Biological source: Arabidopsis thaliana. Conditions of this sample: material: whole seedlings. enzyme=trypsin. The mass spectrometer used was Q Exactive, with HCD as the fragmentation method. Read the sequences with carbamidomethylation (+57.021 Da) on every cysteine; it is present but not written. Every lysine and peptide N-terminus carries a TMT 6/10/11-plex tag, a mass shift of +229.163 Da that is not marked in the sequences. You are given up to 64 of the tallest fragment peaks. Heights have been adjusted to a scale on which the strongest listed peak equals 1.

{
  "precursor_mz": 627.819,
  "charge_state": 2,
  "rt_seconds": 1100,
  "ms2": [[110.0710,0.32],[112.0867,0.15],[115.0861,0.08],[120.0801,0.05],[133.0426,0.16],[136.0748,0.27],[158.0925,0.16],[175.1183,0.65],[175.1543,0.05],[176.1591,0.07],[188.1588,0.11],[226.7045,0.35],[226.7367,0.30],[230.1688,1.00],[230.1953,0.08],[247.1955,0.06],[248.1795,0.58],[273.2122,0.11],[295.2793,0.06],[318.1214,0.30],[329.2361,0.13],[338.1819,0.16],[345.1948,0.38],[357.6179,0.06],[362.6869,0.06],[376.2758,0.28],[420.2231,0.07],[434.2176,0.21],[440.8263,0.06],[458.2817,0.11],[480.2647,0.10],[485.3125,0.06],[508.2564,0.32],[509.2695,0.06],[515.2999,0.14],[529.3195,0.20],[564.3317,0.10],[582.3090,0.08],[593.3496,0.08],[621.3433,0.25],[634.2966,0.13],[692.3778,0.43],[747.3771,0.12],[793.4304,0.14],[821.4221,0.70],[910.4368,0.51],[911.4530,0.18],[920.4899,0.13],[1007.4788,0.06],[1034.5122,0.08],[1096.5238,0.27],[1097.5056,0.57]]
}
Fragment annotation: y(1) +R = 175.1183, y(3) +VC = 434.2176, y(5) +AE = 634.2966, y(6) +L = 747.3771, y(7) +Y = 910.4368, b(1) +D = 345.1948, b(2) +Y = 508.2564, b(3) +L = 621.3433, b(4) +A = 692.3778, b(5) +E = 821.4221, b(6) +V = 920.4899, y(1)-NH3 = 158.0925, y(2)-NH3 = 318.1214, a(2) = 480.2647, a(3) = 593.3496, a(5) = 793.4304, imm R-NH3 = 112.0867, imm C(cam) = 133.0426, imm Y = 136.0748, intact tag = 230.1688, y(7) M+1 = 911.4530
Candidates, best first:
1. DYLAEVCR: 99%
Modified residues: only the fixed ones
Formula: C51[13C]4H88N13[15N]O17S
Theoretical neutral mass: 1253.6277 Da